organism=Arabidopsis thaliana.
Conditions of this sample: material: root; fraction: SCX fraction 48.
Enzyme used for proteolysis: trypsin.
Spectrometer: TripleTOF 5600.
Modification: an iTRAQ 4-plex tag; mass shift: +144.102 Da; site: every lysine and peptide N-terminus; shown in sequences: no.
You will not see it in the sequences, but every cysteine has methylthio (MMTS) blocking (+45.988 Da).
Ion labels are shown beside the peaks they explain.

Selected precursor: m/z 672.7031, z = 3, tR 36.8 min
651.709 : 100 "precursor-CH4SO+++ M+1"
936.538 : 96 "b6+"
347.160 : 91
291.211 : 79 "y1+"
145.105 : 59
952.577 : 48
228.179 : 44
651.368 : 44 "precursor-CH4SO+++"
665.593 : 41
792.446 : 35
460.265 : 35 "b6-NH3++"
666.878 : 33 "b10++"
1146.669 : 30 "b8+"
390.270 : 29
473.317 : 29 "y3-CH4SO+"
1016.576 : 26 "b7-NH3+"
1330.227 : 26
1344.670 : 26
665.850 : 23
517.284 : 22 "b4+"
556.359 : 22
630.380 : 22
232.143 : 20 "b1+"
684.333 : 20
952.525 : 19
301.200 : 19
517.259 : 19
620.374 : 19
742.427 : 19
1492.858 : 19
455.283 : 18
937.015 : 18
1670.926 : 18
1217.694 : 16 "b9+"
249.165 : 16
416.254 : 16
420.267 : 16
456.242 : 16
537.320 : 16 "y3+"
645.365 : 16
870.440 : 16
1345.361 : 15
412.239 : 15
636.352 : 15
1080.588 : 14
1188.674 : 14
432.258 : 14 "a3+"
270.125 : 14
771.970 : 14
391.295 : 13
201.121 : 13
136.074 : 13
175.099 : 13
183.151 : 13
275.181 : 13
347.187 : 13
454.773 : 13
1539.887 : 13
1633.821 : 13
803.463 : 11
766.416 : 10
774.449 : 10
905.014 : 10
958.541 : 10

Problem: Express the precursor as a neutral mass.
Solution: 2015.087 Da, calculated as (m/z − 1.00728) × 3.

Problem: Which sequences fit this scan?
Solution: SDIGFKPLADM(ox)M(ox)VK [confident, 98%]

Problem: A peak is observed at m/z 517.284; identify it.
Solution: m/z 517.284, ion b4+, the first 4 residues (SDIG), charge 1+.

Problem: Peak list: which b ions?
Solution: b1, b4, b6, b8, b9 and b10.

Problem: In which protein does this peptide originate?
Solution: Wax ester synthase/diacylglycerol acyltransferase 7 (WSD7, Q94CK0), residues 308 to 321 (not unique: other genes encoding it, 1).

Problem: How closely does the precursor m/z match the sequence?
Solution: Calculated m/z: 672.7005; error: +3.9 ppm.